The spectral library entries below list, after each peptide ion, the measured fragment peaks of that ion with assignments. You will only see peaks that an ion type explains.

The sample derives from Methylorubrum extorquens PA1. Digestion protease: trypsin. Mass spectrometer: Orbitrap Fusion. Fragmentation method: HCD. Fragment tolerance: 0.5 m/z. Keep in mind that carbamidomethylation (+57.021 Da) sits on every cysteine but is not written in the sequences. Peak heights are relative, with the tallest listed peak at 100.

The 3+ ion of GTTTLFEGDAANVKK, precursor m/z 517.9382
> 120.11:36 [imm. F]
> 131.17:32 [a2]
> 159.06:42 [b2]
> 242.19:23 [b3-H2O]
> 315.71:34 [y6++]
> 343.23:16 [b4-H2O]
> 401.68:32 [y8++]
> 466.38:28 [y9++]
> 471.41:20 [y4-NH3]
> 488.42:32 [y4]
> 540.03:100 [y10++]
> 559.49:34 [y5]
> 596.65:62 [y11++]
> 630.59:42 [y6]
> 646.93:24 [y12++]
> 697.72:48 [y13++]
> 802.57:68 [y8]
> 803.68:17 [y8 13C]
> 931.61:37 [y9]
> 932.68:22 [y9 13C]
> 1078.65:28 [y10]
Match confidence: secure

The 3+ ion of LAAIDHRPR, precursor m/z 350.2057
> 157.11:23 [a2 or y1-H2O]
> 175.09:9 [y1]
> 272.15:11 [y2]
> 283.28:100 [y4++]
> 340.68:4 [y5++]
> 423.94:11 [y7-H2O++]
> 432.94:21 [y7++]
> 459.61:11 [y8-H2O++ or y8-NH3++]
> 468.46:15 [y8++]
Match confidence: secure

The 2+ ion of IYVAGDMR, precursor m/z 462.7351
> 136.09:62 [imm. Y]
> 175.16:6 [y1]
> 249.16:100 [a2]
> 277.19:49 [b2]
> 306.20:78 [y2]
> 429.18:9 [b4-H2O]
> 478.28:18 [y4]
> 549.35:50 [y5]
> 550.39:8 [y5 13C]
> 648.43:98 [y6]
> 649.44:22 [y6 13C]
> 811.63:16 [y7]
> 812.65:6 [y7 13C]
Match confidence: secure